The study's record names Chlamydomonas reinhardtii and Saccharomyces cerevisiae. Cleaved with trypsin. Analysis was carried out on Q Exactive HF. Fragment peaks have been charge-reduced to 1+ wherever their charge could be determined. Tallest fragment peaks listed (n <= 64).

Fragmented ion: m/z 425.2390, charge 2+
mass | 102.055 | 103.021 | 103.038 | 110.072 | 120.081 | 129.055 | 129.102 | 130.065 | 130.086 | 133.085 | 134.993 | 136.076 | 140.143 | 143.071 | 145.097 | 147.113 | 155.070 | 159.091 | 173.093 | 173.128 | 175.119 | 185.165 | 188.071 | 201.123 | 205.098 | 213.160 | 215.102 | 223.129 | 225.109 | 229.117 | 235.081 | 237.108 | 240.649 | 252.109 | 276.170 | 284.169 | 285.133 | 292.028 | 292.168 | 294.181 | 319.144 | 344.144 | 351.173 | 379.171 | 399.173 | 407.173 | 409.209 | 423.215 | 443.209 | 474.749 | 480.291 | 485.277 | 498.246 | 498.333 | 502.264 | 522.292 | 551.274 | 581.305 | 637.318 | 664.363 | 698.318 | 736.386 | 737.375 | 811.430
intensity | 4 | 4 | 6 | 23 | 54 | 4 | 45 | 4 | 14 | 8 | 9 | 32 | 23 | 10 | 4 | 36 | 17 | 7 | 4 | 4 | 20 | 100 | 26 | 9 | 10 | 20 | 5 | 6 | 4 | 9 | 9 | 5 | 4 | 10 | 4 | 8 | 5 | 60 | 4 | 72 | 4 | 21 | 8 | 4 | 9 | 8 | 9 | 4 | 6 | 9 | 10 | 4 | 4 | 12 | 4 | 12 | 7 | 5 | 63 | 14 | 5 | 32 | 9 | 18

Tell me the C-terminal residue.
Lysine, symbol K.

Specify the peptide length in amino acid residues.
Length: 7 residues.

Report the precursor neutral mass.
The neutral mass is 848.463 Da, from (m/z − 1.00728) × 2.

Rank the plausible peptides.
#1 IVDLDFK - 99%

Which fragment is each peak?
| m/z | ion |
|---|---|
| 120.081 | Imm-F |
| 129.102 | y1-H2O |
| 130.086 | y1-NH3 |
| 147.113 | y1 |
| 185.165 | a2 |
| 201.123 | int(DL-CO) |
| 213.160 | b2 |
| 215.102 | int(VD) |
| 229.117 | int(DL) |
| 276.170 | y2-H2O |
| 294.181 | y2 |
| 344.144 | int(DLD) |
| 409.209 | y3 |
| 522.292 | y4 |
| 637.318 | y5 |
| 736.386 | y6 |

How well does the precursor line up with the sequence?
Referenced to the computed m/z of 425.2395, the error is -1.1 ppm.

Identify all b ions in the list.
b2.